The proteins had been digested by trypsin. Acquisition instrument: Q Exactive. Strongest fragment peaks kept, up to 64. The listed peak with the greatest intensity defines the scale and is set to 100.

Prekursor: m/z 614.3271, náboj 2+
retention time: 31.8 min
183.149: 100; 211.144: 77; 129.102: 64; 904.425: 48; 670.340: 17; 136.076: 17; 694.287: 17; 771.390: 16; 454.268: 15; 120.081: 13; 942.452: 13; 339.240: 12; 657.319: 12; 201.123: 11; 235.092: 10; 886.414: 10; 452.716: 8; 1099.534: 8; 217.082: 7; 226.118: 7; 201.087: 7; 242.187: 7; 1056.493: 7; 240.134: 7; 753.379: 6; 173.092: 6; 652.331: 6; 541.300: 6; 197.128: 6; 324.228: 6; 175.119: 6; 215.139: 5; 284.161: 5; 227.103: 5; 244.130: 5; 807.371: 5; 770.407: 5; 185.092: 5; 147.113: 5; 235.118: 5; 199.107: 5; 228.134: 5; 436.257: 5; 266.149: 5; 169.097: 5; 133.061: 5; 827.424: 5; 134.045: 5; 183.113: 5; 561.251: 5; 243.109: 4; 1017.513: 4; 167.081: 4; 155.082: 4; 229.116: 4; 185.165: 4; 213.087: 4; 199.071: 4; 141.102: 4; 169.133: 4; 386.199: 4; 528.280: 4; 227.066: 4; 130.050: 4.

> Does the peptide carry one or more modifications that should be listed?
No modification to report.

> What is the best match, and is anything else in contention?
IPIPLKDSETD
ID confidence: secure

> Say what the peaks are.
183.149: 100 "a2"; 211.144: 77 "b2"; 129.102: 64 "?"; 904.425: 48 "y8"; 670.340: 17 "int PLKDSE"; 136.076: 17 "?"; 694.287: 17 "y6"; 771.390: 16 "?"; 454.268: 15 "int PLKD"; 120.081: 13 "?"; 942.452: 13 "?"; 339.240: 12 "int PLK"; 657.319: 12 "?"; 201.123: 11 "?"; 235.092: 10 "y2"; 886.414: 10 "y8-H2O"; 452.716: 8 "y8++"; 1099.534: 8 "?"; 217.082: 7 "y2-H2O"; 226.118: 7 "?"; 201.087: 7 "?"; 242.187: 7 "int LK"; 1056.493: 7 "?"; 240.134: 7 "?"; 753.379: 6 "?"; 173.092: 6 "?"; 652.331: 6 "?"; 541.300: 6 "int PLKDS"; 197.128: 6 "?"; 324.228: 6 "b3"; 175.119: 6 "?"; 215.139: 5 "?"; 284.161: 5 "?"; 227.103: 5 "?"; 244.130: 5 "int KD"; 807.371: 5 "y7"; 770.407: 5 "?"; 185.092: 5 "?"; 147.113: 5 "?"; 235.118: 5 "?"; 199.107: 5 "?"; 228.134: 5 "?"; 436.257: 5 "?"; 266.149: 5 "?"; 169.097: 5 "?"; 133.061: 5 "?"; 827.424: 5 "?"; 134.045: 5 "y1"; 183.113: 5 "?"; 561.251: 5 "?"; 243.109: 4 "?"; 1017.513: 4 "y9"; 167.081: 4 "?"; 155.082: 4 "?"; 229.116: 4 "?"; 185.165: 4 "?"; 213.087: 4 "?"; 199.071: 4 "?"; 141.102: 4 "?"; 169.133: 4 "?"; 386.199: 4 "?"; 528.280: 4 "?"; 227.066: 4 "?"; 130.050: 4 "?".